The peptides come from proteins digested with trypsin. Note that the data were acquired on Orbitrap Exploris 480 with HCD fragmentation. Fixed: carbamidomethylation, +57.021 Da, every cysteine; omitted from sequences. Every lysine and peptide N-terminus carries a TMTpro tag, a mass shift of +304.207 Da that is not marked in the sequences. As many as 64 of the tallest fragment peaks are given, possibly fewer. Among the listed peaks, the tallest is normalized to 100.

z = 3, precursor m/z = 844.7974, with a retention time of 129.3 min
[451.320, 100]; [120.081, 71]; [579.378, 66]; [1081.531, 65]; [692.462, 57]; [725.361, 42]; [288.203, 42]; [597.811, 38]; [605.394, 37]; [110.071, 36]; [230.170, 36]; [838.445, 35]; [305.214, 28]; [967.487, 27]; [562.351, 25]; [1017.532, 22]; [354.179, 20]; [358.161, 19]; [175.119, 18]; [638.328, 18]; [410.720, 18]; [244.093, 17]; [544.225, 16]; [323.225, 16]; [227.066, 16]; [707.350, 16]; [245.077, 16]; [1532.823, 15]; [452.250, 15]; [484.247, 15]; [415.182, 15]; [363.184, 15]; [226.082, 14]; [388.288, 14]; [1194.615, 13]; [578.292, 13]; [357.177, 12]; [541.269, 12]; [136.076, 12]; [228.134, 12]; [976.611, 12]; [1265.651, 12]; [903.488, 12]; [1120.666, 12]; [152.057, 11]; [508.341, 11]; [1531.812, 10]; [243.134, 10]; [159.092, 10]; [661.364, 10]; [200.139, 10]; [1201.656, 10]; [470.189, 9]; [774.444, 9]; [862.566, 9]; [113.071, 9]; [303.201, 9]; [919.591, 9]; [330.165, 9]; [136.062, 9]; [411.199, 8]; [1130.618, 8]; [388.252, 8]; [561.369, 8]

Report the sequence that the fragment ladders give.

The precursor is at m/z 844.7974, its charge is 3+, and its neutral mass is 2531.370 Da.

y series, read from the C-terminus, starting from water plus a proton (19.018):
y1 451.320: +432.302 = K(+304.21)
y2 579.378: +128.058 = Q
y3 692.462: +113.084 = L/I
y5 862.566: +170.104 = a gap consistent with A + V, or G + L/I
y6 919.591: +57.025 = G
y7 976.611: +57.020 = G
y9 1120.666: +144.055 = a gap consistent with G + S
Mass difference, last y ion to MH+: 1411.71 = a gap, not read here

Series: b; read from: N-terminus; start: a proton (1.007):
b1 452.250: +451.243 = M(+15.99) with the terminal +304.21
b2 638.328: +186.078 = W
b3 725.361: +87.033 = S
b4 838.445: +113.084 = L/I
b5 967.487: +129.042 = E
b6 1081.531: +114.044 = N
b7 1194.615: +113.084 = L/I
b8 1265.651: +71.036 = A

Joining the ladders at b 1265.651 and y 1120.666: 147.07 = F

What the steps support is M(ox)WSLENLAF<gap 144.055>GG<gap 170.104>LQK; they leave the rest open. L is written for L/I.

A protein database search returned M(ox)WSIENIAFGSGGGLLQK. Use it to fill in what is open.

GS accounts for the 144.055 gap (calc. 144.053).
GL accounts for the 170.104 gap (calc. 170.106).
The whole peptide comes to 2531.370 Da, against 2531.370 measured.

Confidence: confident, 99%
Assigned peaks: 451.320: y1 +K, 579.378: y2 +Q, 692.462: y3 +L, 862.566: y5 +GL, 919.591: y6 +G, 976.611: y7 +G, 1120.666: y9 +GS, 452.250: b1 +M(ox), 638.328: b2 +W, 725.361: b3 +S, 838.445: b4 +I, 967.487: b5 +E, 1081.531: b6 +N, 1194.615: b7 +I, 1265.651: b8 +A, 561.369: y2-H2O, 562.351: y2-NH3, 774.444: y13-H2O^2+, 661.364: b3-CH4SO, 707.350: b3-H2O, 903.488: b5-CH4SO, 1017.532: b6-CH4SO, 1130.618: b7-CH4SO, 1201.656: b8-CH4SO, 200.139: int(NI-CO), 226.082: int(EN-H2O), 228.134: int(NI), 243.134: int(IE), 244.093: int(EN), 330.165: int(SIE), 357.177: int(IEN), 120.081: imm F, 159.092: imm W, 305.214: tag ion